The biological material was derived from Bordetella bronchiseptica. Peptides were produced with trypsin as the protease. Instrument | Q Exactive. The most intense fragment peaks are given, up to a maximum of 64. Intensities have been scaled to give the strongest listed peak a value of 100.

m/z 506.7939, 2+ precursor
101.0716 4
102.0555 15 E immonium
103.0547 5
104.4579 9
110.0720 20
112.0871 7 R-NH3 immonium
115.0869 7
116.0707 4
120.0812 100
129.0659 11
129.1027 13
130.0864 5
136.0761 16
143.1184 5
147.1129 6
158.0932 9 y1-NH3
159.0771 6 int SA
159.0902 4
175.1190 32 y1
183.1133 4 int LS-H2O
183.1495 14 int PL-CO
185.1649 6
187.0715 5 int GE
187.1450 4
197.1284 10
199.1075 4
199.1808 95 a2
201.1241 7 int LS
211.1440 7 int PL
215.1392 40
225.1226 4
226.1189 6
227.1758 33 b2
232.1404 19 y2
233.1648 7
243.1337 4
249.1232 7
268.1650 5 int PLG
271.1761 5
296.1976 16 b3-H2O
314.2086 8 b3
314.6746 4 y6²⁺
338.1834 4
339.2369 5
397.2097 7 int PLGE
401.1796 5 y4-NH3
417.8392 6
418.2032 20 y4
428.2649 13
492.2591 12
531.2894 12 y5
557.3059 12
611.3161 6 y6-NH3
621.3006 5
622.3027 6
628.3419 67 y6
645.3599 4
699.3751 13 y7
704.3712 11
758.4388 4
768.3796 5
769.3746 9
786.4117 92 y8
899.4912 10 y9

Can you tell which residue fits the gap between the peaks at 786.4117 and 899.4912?
Between the peaks lies a gap of 113.0795, matching leucine or isoleucine (L/I), for which the residue mass is 113.0841.

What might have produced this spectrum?
LLSAPLGEGR (confidence 0.99)

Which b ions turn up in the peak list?
b2 and b3.